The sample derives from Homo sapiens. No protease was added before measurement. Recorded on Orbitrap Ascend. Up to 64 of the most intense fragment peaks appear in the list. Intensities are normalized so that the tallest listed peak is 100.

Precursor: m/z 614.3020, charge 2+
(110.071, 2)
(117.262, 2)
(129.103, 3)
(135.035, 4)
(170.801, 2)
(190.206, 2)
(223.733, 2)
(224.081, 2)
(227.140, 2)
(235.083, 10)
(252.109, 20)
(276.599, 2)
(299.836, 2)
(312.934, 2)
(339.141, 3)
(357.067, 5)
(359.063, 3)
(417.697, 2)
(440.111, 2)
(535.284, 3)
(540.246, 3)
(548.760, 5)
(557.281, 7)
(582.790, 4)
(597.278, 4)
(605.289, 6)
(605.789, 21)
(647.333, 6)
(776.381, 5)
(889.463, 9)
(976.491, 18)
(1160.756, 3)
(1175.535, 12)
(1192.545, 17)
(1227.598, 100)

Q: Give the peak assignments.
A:
* 647.333 = y6
* 776.381 = y7
* 889.463 = y8
* 976.491 = y9
* 557.281 = y10++
* 252.109 = b2
* 339.141 = b3
* 548.760 = b10++
* 235.083 = b2-NH3
* 540.246 = b10-NH3++
* 605.789 = prec-NH3++
* 1227.598 = prec
* 110.071 = imm. H

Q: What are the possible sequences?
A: NHSIESKGNEI
Confidence: very strong

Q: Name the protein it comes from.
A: Discoidin, CUB and LCCL domain-containing protein 2 (DCBLD2, Q96PD2), residues 155 to 165.